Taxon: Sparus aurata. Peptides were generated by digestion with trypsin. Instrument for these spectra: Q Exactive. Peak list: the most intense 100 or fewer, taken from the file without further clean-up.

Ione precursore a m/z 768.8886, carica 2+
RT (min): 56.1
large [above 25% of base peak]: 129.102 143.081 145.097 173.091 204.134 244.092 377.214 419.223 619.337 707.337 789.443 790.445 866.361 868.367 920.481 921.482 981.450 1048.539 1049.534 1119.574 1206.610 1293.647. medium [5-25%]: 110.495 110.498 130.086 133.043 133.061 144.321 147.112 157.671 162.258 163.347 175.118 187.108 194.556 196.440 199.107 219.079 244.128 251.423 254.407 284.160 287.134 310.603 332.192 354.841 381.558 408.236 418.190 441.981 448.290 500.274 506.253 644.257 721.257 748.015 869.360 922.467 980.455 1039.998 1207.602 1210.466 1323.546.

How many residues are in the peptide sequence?
It contains 15 residues.

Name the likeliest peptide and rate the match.
TAASSAQMGLIETTR, near certain

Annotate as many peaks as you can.
| m/z | ion |
|---|---|
| 143.081 | int. AA |
| 145.097 | a2 |
| 173.091 | b2 |
| 175.118 | y1 |
| 244.128 | b3 |
| 287.134 | int. SAQ |
| 377.214 | y3 |
| 418.190 | b5 |
| 506.253 | y4 |
| 619.337 | y5 |
| 789.443 | y7 |
| 790.445 | y7 iso1 |
| 920.481 | y8 |
| 921.482 | y8 iso1 |
| 1048.539 | y9 |
| 1049.534 | y9 iso1 |
| 1119.574 | y10 |
| 1206.610 | y11 |
| 1293.647 | y12 |

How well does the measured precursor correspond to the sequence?
By calculation the m/z is 768.8880, which means an error of +0.8 ppm.

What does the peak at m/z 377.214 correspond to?
m/z 377.214 = y3; the last 3 residues (TTR), charge 1+.

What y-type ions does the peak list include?
y1, y3, y4, y5, y7, y8, y9, y10, y11 and y12.

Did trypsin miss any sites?
None present.